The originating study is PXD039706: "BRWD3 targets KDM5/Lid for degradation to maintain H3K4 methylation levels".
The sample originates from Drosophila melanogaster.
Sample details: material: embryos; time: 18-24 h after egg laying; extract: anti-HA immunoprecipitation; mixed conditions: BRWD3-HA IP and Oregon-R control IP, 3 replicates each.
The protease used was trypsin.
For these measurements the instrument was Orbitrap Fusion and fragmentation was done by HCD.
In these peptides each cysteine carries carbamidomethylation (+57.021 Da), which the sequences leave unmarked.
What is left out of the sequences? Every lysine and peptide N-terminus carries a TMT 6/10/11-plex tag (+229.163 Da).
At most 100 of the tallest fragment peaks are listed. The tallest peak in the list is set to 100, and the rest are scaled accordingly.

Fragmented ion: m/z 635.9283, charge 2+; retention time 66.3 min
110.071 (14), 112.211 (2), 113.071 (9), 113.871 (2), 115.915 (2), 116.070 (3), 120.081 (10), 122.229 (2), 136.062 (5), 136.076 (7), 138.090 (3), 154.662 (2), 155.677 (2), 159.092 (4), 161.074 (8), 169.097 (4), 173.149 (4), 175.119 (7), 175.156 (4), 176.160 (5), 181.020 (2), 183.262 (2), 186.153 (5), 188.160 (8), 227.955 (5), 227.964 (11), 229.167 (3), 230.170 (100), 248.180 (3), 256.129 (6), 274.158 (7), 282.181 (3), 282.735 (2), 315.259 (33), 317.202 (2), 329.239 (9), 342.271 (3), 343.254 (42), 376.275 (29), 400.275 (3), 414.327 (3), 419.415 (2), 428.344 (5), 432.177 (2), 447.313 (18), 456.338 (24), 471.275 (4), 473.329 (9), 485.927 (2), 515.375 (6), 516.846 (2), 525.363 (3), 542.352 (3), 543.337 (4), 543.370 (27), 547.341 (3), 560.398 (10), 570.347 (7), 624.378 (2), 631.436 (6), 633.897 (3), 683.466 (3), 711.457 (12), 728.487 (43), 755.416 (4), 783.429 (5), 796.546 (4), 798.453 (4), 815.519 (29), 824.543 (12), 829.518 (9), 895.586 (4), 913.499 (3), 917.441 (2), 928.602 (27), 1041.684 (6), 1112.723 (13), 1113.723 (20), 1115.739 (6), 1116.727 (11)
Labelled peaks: 376.275 y1 +K, 447.313 y2 +A, 560.398 y3 +L, 631.436 y4 +A, 728.487 y5 +P, 815.519 y6 +S, 928.602 y7 +L, 343.254 b1 +I, 456.338 b2 +L, 543.370 b3 +S, 711.457 b5 +PA, 824.543 b6 +L, 895.586 b7 +A, 525.363 b3-H2O, 315.259 a1, 428.344 a2, 515.375 a3, 683.466 a5, 796.546 a6, 169.097 int(PA), 256.129 int(SPA), 282.181 int(PAL), 230.170 whole tag
Proposed sequence: ILSPALAK
Estimated probability: 99%
Competing matches: none close
Modified residues: only the fixed ones
Chemical formula: C54[13C]8H109N11[15N]2O14
Monoisotopic mass: 1269.8426 Da
Explained intensity: 61%
Cleavages seen: 7 of 7
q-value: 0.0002
Protein's organism: Drosophila melanogaster
Observed mass: 1269.842 Da
Order taken from the database: none